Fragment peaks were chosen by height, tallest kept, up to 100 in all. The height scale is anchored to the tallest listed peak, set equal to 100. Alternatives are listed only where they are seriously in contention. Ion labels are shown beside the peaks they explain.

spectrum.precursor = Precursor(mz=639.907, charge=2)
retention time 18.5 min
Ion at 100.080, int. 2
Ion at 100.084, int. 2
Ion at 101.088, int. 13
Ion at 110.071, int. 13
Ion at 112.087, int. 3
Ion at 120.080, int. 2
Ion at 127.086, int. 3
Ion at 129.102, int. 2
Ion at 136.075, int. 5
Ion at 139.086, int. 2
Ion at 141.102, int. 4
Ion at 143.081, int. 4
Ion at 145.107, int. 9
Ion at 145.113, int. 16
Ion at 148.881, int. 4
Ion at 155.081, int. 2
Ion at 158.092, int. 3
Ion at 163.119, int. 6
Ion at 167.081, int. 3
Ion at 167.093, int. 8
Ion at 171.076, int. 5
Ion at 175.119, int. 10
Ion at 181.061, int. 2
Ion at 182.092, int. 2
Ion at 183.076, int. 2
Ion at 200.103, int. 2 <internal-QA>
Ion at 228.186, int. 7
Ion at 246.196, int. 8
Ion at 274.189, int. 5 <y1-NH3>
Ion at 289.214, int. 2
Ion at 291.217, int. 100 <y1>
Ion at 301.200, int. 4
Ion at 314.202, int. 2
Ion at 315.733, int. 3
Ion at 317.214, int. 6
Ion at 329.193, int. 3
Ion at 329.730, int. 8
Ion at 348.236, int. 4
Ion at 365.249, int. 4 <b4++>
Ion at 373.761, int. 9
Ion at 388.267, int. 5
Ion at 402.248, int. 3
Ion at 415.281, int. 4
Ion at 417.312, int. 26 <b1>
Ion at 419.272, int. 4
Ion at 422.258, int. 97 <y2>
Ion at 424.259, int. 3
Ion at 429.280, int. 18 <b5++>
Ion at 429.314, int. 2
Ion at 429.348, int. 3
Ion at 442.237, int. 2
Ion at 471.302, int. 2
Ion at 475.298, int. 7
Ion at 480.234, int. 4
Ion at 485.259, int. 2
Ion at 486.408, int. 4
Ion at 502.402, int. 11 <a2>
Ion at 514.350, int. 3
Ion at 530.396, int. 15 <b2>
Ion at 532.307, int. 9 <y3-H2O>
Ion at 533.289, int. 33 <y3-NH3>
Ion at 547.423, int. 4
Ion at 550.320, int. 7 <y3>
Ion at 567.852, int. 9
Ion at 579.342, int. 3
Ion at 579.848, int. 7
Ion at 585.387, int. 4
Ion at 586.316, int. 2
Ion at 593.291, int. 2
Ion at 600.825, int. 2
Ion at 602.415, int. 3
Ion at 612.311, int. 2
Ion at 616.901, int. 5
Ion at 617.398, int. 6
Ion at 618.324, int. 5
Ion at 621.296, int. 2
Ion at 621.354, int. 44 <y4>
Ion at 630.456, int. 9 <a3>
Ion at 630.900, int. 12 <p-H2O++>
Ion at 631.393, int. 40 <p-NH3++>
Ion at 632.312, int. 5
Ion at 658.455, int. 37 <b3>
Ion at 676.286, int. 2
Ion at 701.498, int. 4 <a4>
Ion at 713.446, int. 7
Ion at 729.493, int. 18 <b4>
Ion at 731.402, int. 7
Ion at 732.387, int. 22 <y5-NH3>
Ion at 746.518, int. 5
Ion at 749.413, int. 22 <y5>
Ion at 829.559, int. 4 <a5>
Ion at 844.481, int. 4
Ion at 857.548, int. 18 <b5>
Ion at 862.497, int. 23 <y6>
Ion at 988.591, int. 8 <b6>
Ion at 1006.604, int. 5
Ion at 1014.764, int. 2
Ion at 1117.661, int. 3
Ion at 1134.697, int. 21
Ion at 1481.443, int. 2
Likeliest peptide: (itraq4)-K(itraq4)LQAQMK(itraq4) (confidence 90%)
Modified residues: an iTRAQ 4-plex tag on the N-terminus, an iTRAQ 4-plex tag on K1 and an iTRAQ 4-plex tag on K7
Formula: C48[13C]9H103N14[15N]3O13S
Theoretical neutral mass: 1277.7855 Da
Matched intensity: 63%
Neutral mass: 1277.799 Da
Order taken from the database: none

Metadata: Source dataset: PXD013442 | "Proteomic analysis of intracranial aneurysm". The sample originates from Homo sapiens. Sample conditions: material: brain vessel tissue; groups in itraq mix: control and three intracranial aneurysm subgroups (pooled). The enzyme used for digestion was trypsin. Which instrument and fragmentation? LTQ Orbitrap and HCD.